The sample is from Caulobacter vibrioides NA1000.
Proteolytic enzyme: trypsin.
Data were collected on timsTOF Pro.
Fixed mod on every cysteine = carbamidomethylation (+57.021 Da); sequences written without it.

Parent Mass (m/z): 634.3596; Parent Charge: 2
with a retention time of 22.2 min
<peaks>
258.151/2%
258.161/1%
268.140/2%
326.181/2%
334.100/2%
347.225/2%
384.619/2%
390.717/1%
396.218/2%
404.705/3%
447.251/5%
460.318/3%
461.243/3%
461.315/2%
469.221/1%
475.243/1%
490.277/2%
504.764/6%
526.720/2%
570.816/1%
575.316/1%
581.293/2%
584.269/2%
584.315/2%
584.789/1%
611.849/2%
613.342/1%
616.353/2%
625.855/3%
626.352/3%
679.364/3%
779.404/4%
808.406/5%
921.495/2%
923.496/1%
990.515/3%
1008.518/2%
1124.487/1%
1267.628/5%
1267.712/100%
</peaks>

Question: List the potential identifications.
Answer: TRHQGVELSLK, probability 0.99

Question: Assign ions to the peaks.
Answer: 1267.712: p, 504.764: b9^2+, 808.406: b7, 460.318: y4, 990.515: b9-18, 461.243: b8^2+, 626.352: p-17^2+ isotope, 404.705: b7^2+, 679.364: b6, 625.855: p-17^2+, 1008.518: b9, 921.495: b8, 347.225: y3, 575.316: y10-17^2+, 258.161: b2

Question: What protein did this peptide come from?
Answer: TonB-dependent receptor (CCNA_00138, A0A0H3C625), residues 563 to 573.

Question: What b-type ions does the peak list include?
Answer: b2, b6, b7, b8 and b9.

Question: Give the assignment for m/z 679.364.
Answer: Ion b6 is the peak at m/z 679.364: the first 6 residues (TRHQGV), charge 1+.